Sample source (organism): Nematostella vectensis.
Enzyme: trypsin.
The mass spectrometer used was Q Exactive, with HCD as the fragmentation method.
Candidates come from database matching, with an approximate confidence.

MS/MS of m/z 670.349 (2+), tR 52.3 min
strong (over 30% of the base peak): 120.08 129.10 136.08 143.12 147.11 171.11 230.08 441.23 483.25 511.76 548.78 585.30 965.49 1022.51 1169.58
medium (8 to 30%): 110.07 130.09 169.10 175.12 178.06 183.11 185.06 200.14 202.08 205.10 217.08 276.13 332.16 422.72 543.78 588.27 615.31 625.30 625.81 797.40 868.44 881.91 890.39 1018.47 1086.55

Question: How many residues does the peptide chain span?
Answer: Residue count: 12.

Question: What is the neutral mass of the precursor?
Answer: A neutral mass of 1338.683 Da follows from (m/z − 1.00728) × 2.

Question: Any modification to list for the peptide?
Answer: No, none.

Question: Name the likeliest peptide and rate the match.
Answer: AVFGPATEEYKK - 0.99

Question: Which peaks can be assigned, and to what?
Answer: 147.11 y1 | 797.40 y6 | 868.44 y7 | 965.49 y8 | 483.25 y8^2 | 1022.51 y9 | 511.76 y9^2 | 1169.58 y10 | 585.30 y10^2 | 171.11 b2 | 129.10 y1-18 | 130.09 y1-17 | 143.12 a2 | 169.10 internal PA | 205.10 internal FG | 120.08 imm. F | 136.08 imm. Y